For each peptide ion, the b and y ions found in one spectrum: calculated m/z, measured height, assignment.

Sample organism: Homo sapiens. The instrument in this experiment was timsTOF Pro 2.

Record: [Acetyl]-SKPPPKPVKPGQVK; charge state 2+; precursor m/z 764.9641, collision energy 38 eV
355.198   41 "b3" | 431.261   57 "y4" | 528.314   100 "y5" | 656.409   63 "y6" | 677.398   56 "b6" |
852.530   25 "y8" | 873.519   53 "b8" | 1001.614   22 "b9" | 1077.678   24 "y10" | 1174.731   31 "y11" |
1271.783   34 "y12"

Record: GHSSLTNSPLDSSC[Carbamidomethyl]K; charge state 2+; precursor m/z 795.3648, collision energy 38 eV
596.234   100 "y5" | 697.326   68 "b7" | 806.371   56 "y7" | 893.403   53 "y8" | 1007.446   49 "y9" |
1108.494   28 "y10" | 1532.701   6 "y14"

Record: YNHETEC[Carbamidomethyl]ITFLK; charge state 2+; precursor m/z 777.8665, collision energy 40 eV
407.265   77 "y3" | 508.313   69 "y4" | 544.215   100 "b4" | 645.263   54 "b5" | 774.305   43 "b6" |
781.428   60 "y6" | 934.336   74 "b7" | 1011.518   95 "y8" | 1047.420   28 "b8" | 1140.561   53 "y9" |
1148.468   96 "b9"

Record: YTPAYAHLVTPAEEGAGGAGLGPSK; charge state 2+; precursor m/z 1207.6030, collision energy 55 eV
388.219   100 "y4" | 558.325   52 "y6" | 667.309   44 "b6" | 743.405   65 "y9" | 804.367   36 "b7" |
917.452   36 "b8" | 1000.506   54 "y12" | 1016.520   45 "b9" | 1117.568   14 "b10" | 1200.585   37 "y14" |
1297.638   34 "y15"

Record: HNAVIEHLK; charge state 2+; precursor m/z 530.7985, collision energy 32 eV
252.109   50 "b2" | 260.197   74 "y2" | 397.256   55 "y3" | 422.215   35 "b4" | 535.299   64 "b5" |
639.382   45 "y5" | 664.341   100 "b6" | 738.451   67 "y6" | 801.400   34 "b7" | 809.488   45 "y7" |
914.484   35 "b8" | 923.531   64 "y8"

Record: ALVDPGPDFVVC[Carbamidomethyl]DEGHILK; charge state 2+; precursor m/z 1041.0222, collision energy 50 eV
373.281   56 "y3" | 399.224   100 "b4" | 496.277   74 "b5" | 510.340   51 "y4" | 567.361   64 "y5" |
696.404   65 "y6" | 765.378   73 "b8" | 912.446   82 "b9" | 971.461   45 "y8" | 1011.515   33 "b10" |
1070.530   46 "y9" | 1169.598   62 "y10" | 1316.667   54 "y11" | 1514.683   45 "b14"

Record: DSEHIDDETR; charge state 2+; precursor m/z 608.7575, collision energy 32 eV
276.167   41 "y2" | 405.209   99 "y3" | 469.168   87 "b4" | 520.236   30 "y4" | 582.252   54 "b5" |
635.263   86 "y5" | 748.347   100 "y6" | 812.306   62 "b7" | 885.406   5 "y7" | 941.348   49 "b8" |
1014.449   45 "y8"

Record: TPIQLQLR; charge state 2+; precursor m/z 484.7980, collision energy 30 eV
416.262   47 "y3" | 529.346   55 "y4" | 657.404   64 "y5" | 681.393   36 "b6" | 770.488   100 "y6" |
867.541   40 "y7"